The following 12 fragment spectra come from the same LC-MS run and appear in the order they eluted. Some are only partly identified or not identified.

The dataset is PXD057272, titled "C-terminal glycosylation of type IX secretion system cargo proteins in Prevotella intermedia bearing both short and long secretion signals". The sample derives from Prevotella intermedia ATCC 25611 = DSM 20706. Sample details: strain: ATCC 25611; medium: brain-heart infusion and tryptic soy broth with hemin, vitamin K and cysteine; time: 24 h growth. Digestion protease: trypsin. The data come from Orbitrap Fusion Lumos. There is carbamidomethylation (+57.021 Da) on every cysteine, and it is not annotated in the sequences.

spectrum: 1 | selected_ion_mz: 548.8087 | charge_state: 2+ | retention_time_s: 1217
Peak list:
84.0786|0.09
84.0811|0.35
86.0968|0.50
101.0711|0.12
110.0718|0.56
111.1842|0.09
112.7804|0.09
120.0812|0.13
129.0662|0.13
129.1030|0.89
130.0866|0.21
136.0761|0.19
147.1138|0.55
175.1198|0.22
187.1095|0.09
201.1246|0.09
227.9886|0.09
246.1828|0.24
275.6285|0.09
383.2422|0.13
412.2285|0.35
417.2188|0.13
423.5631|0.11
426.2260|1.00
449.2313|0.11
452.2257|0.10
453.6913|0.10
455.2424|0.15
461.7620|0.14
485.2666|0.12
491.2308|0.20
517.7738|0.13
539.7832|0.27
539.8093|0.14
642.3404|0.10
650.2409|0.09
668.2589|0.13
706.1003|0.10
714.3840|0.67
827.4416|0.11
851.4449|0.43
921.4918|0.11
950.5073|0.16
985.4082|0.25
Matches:
- LRSEIDHVK | 0.70
Precursor neutral mass: 1095.603 Da
Labelled peaks:
ion	m/z
b7^2	426.2260
y1-18	129.1030
b6	714.3840
Imm-H	110.0718
y1	147.1138
Imm-L/I	86.0968
b7	851.4449
Imm-K-17	84.0811
y2	246.1828
y1-17	130.0866
b8	950.5073
prec-18^2	539.8093
y3	383.2422
b7-18^2	417.2188
y7	827.4416

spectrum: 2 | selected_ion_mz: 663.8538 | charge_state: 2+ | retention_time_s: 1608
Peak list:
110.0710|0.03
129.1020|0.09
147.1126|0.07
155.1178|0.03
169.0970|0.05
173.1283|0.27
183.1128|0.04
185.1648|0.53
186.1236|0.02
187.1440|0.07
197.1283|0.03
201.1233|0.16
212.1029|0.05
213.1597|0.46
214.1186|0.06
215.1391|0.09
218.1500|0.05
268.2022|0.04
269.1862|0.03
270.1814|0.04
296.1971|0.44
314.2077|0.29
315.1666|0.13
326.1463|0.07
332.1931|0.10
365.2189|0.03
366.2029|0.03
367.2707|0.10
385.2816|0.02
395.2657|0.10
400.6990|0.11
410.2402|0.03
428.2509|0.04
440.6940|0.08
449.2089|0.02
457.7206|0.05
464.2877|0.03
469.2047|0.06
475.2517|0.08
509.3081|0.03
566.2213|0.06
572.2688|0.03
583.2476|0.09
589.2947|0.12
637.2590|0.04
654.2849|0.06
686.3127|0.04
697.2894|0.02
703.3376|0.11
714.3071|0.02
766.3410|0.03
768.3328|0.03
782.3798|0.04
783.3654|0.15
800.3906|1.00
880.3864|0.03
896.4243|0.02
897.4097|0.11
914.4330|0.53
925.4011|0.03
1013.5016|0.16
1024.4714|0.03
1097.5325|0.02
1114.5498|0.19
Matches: no peptide assigned
Precursor neutral mass: 1325.693 Da

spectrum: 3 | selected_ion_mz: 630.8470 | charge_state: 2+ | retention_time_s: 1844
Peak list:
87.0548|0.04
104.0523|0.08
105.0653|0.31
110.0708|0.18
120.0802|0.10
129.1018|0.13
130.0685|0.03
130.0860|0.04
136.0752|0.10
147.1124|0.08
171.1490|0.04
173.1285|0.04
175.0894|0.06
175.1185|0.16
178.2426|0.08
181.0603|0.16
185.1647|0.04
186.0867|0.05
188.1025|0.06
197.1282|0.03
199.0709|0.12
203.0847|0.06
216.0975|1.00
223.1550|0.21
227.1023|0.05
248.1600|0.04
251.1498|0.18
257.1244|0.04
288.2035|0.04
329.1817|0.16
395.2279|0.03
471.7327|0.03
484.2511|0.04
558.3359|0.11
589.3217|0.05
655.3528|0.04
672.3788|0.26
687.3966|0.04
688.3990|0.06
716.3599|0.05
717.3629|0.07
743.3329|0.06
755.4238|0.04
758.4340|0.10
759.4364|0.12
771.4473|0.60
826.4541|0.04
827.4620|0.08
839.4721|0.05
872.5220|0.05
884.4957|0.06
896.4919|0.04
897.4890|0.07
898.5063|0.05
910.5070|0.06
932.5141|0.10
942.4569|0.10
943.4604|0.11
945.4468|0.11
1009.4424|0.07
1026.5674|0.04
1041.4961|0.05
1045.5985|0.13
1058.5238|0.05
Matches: unassigned
Precursor neutral mass: 1259.679 Da

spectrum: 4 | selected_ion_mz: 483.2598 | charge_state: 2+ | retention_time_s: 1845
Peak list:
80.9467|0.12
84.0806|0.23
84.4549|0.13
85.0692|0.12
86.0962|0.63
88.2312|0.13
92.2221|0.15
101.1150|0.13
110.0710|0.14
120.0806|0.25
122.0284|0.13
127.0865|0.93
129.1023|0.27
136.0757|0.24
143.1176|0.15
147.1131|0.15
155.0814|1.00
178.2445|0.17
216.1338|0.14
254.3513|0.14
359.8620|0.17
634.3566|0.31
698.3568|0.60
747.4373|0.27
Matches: unassigned
Precursor neutral mass: 964.505 Da

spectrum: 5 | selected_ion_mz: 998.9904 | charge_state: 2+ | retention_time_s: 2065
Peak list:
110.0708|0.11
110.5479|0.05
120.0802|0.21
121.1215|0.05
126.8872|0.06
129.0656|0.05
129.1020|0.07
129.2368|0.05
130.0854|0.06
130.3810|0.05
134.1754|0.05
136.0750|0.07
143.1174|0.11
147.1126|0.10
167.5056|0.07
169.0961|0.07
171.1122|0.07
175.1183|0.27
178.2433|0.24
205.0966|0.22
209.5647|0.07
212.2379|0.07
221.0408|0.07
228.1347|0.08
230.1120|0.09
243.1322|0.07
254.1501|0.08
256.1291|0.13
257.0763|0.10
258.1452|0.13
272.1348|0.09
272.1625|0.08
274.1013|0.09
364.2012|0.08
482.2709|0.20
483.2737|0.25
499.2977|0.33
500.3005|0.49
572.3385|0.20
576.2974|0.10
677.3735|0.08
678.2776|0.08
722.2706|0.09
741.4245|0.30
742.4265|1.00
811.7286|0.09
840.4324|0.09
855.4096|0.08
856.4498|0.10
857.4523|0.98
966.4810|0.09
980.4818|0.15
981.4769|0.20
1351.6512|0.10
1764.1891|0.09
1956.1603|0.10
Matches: none found
Precursor neutral mass: 1995.966 Da

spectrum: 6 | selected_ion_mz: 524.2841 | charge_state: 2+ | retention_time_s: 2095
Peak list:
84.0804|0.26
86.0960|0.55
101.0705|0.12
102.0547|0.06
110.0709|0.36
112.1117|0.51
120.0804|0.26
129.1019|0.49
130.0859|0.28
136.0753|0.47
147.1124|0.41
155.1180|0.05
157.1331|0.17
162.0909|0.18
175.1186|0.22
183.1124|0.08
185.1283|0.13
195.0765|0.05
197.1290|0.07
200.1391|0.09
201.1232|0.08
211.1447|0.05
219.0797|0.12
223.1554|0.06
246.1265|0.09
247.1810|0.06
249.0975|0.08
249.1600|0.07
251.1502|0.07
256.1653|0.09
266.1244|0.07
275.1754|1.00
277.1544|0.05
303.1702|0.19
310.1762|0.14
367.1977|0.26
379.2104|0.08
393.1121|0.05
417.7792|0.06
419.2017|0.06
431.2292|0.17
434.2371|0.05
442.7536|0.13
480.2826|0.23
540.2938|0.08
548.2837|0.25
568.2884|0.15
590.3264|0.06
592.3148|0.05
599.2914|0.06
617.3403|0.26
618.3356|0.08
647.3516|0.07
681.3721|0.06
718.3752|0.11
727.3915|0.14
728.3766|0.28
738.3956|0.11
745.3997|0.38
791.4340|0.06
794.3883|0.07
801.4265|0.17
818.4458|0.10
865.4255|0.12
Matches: unassigned
Precursor neutral mass: 1046.554 Da
Seems to contain ions of: ALAM[Oxidation]VPFER (2+), giving y1 175.1186, b2 185.1283, b3 256.1653, y4 548.2837, y5 647.3516, y6 794.3883, y7 865.4255

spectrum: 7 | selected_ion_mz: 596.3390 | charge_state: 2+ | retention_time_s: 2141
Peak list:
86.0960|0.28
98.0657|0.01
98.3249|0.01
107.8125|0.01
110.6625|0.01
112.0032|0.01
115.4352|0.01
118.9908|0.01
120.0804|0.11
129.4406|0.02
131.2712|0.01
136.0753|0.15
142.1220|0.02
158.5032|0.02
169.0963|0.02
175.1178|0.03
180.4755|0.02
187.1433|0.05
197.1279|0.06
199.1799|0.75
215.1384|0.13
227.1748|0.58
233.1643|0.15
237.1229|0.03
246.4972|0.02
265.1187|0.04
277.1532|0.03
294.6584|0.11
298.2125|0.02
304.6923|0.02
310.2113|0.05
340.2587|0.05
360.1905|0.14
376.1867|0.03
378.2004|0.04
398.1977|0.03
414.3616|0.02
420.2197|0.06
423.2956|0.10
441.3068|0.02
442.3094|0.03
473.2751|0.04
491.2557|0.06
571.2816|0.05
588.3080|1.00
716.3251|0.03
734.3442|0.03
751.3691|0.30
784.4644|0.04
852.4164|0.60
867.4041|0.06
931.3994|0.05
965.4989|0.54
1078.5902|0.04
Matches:
- ILLSSENFIR | 0.35
Precursor neutral mass: 1190.663 Da
Labelled peaks:
ion	m/z
a2	199.1799
y7	852.4164
b2	227.1748
y8	965.4989
Imm-L/I	86.0960
Imm-F	120.0804
b3	340.2587
y9	1078.5902
y1	175.1178

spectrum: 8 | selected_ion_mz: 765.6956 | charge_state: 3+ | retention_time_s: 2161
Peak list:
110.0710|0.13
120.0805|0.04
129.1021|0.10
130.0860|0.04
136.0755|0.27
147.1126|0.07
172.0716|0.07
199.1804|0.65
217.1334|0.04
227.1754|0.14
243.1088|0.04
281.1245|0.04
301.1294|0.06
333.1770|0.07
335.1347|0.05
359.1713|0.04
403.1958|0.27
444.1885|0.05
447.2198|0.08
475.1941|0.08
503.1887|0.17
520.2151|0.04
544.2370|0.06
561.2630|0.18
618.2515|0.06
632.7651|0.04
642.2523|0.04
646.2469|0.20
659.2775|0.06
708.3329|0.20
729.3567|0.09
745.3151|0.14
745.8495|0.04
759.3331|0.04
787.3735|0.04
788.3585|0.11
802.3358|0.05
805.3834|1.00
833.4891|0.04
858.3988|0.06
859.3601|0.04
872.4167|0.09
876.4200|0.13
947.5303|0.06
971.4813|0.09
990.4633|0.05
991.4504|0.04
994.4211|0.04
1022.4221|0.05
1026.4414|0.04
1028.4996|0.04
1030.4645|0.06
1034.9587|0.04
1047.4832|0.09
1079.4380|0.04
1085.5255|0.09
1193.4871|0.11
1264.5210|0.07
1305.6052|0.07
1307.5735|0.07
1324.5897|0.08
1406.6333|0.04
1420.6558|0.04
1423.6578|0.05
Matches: not identified
Precursor neutral mass: 2294.065 Da

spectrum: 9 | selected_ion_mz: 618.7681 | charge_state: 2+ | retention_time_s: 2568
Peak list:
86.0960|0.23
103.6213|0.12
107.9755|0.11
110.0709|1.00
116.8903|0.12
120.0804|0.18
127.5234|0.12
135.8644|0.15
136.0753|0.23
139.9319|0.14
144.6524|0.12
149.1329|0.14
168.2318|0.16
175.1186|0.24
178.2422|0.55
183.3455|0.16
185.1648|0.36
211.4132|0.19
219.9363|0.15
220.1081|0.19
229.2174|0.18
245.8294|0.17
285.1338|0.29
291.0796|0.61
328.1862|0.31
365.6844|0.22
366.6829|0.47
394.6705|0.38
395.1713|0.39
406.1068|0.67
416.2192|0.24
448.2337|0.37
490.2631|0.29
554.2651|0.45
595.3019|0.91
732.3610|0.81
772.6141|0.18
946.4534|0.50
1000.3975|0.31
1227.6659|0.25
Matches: unassigned
Precursor neutral mass: 1235.522 Da

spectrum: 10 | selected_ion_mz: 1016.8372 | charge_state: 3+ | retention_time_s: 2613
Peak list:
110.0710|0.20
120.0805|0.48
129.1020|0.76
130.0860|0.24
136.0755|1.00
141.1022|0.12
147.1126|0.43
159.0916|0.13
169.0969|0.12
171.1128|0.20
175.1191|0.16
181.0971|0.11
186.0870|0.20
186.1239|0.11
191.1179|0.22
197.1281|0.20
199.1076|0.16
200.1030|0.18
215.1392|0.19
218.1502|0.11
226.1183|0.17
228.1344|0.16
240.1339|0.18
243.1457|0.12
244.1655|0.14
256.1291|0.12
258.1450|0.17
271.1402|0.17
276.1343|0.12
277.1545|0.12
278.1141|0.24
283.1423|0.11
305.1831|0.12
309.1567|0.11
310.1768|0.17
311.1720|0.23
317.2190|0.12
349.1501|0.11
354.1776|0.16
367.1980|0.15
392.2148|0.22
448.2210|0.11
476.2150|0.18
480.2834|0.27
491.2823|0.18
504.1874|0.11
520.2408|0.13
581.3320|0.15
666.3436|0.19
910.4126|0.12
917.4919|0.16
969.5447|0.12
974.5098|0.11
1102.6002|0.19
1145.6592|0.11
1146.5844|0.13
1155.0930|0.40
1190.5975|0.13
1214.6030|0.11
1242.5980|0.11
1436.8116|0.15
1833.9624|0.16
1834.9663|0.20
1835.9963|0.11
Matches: unassigned
Precursor neutral mass: 3047.490 Da

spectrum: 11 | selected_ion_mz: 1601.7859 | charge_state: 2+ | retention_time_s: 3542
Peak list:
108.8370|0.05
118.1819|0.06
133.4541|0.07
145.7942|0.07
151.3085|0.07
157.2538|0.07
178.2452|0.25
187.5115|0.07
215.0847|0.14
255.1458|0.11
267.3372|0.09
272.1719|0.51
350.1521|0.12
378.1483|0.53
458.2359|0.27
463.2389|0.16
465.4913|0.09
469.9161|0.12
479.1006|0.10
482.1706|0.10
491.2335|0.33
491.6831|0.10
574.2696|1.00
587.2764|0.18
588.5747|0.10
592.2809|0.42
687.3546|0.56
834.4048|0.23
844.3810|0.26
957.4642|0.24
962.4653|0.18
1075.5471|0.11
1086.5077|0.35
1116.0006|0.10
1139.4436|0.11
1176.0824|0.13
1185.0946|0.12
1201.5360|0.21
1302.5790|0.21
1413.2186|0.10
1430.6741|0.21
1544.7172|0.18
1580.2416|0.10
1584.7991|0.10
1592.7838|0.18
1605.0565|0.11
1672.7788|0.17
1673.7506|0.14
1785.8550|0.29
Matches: not identified
Precursor neutral mass: 3201.557 Da

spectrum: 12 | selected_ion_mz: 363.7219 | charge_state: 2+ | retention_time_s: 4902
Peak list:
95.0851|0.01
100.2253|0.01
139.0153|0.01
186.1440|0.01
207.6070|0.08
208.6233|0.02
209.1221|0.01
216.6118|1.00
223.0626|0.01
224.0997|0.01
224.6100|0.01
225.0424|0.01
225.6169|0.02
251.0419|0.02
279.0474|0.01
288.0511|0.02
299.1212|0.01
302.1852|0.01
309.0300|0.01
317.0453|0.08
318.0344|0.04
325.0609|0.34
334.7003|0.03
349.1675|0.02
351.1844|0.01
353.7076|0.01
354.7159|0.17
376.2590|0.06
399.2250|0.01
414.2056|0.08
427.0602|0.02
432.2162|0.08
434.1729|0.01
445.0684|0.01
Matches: none found
Precursor neutral mass: 725.429 Da